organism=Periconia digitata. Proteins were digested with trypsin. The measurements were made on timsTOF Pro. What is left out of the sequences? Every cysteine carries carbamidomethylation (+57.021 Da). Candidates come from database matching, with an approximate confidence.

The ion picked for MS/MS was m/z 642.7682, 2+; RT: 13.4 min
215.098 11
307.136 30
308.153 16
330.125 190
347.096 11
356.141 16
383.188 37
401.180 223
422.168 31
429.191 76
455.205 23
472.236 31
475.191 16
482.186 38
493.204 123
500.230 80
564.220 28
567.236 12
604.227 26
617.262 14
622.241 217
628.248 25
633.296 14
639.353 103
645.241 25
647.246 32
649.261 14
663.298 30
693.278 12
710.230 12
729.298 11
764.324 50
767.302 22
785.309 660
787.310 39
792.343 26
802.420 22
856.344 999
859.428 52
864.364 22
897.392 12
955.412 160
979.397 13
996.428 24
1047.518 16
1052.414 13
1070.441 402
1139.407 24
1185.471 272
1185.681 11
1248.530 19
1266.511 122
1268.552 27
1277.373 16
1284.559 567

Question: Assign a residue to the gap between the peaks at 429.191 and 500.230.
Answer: The distance between the peaks is 71.039, which fits the residue mass of alanine (A), 71.037.

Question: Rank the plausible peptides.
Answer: VDDVAYEADCK (almost certain)

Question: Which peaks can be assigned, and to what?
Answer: 215.098 = b2, 307.136 = y2, 330.125 = b3, 422.168 = y3, 429.191 = b4, 472.236 = a5, 475.191 = y4-H2O, 493.204 = y4, 500.230 = b5, 604.227 = y5-H2O, 622.241 = y5, 663.298 = b6, 767.302 = y6-H2O, 785.309 = y6, 792.343 = b7, 856.344 = y7, 955.412 = y8, 1052.414 = y9-H2O, 1070.441 = y9, 1185.471 = y10

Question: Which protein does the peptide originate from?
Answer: Translationally-controlled tumor protein homolog (PDIGIT_LOCUS9633, A0A9W4XQ00), residues 62 to 72.